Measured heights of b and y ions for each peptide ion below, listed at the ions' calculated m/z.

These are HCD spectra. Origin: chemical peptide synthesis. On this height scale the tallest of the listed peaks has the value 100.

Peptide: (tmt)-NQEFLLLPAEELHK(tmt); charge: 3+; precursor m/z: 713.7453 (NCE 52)
{257.171, 16.0} y(2)^2
{344.213, 30.0} b(1)
{376.276, 54.0} y(1)
{472.272, 38.0} b(2)
{513.335, 25.0} y(2)
{601.314, 100.0} b(3)
{626.419, 5.0} y(3)
{748.383, 56.0} b(4)
{755.461, 1.0} y(4)
{834.482, 4.0} y(12)^2
{861.467, 18.0} b(5)
{974.551, 3.0} b(6)

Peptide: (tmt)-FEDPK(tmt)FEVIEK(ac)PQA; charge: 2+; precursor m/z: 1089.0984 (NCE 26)
{218.114, 4.0} y(2)
{315.166, 100.0} y(3)
{377.239, 3.0} b(1)
{485.272, 16.0} y(4)
{506.281, 5.0} b(2)
{614.314, 2.0} y(5)
{621.308, 55.0} b(3)
{676.369, 3.0} b(7)^2
{725.903, 6.0} b(8)^2
{727.398, 2.0} y(6)
{782.445, 6.0} b(9)^2
{846.966, 7.0} b(10)^2
{932.019, 28.0} b(11)^2
{980.545, 1.0} b(12)^2
{1075.619, 1.0} b(5)
{1351.730, 1.0} b(7)
{1450.798, 2.0} b(8)
{1556.889, 4.0} y(11)
{1563.882, 2.0} b(9)
{1692.925, 2.0} b(10)
{1863.030, 2.0} b(11)

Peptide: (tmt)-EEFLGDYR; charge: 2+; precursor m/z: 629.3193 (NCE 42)
{175.119, 27.0} y(1)
{338.182, 100.0} y(2)
{359.213, 16.0} b(1)
{488.255, 31.0} b(2)
{510.231, 2.0} y(4)
{635.324, 26.0} b(3)
{748.408, 6.0} b(4)
{770.383, 4.0} y(6)
{805.429, 7.0} b(5)
{899.426, 3.0} y(7)
{920.456, 19.0} b(6)
{1083.520, 3.0} b(7)